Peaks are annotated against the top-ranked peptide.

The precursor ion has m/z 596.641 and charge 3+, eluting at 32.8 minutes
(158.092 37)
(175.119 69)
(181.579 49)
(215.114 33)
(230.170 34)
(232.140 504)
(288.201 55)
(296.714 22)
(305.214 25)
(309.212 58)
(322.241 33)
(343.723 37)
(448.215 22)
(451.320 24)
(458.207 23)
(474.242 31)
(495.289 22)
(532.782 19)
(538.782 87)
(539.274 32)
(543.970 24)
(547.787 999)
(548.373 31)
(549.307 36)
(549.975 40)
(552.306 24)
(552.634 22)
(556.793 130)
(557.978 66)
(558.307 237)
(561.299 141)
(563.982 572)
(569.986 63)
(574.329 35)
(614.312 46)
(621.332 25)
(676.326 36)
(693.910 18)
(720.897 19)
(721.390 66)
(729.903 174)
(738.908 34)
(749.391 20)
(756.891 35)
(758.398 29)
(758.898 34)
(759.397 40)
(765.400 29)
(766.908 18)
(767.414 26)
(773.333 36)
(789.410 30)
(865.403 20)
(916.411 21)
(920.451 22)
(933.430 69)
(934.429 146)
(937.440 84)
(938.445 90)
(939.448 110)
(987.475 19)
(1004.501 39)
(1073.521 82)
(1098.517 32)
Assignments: 175.12 (y1) | 232.14 (y2) | 448.22 (y4) | 561.30 (y5) | 676.33 (y6) | 789.41 (y7) | 1004.50 (y9) | 309.21 (b2^2) | 556.79 (b6^2) | 614.31 (b7^2) | 158.09 (y1-NH3) | 215.11 (y2-NH3) | 987.48 (y9-NH3) | 1073.52 (y10-H3PO4) | 343.72 (b3-H3PO4^2) | 729.90 (b10-H3PO4^2) | 563.98 (parent-H3PO4^3) | 305.21 (whole tag)
Peptide candidates:
#1 [TMTpro]-RRS[Phospho]NTLDITDGR (firm, 99%)
Intensity explained: 40%
Bond coverage: 8 of 11
Protein: FRY like transcription coactivator (Fryl, F8VQ05)
Protein positions: 1956-1967
Order taken from the database: R1-R2, N4-T5, T9-D10

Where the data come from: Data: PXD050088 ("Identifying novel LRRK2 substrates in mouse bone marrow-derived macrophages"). Taxon: Mus musculus. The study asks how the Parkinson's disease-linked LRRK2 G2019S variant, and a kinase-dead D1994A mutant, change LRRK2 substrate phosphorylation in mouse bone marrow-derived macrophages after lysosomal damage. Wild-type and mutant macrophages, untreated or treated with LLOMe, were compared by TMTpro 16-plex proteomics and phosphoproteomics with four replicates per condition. Sample details: material: bone marrow-derived macrophages. The proteins underwent trypsin digestion. The mass spectrometer used was Orbitrap Eclipse, with HCD as the fragmentation method.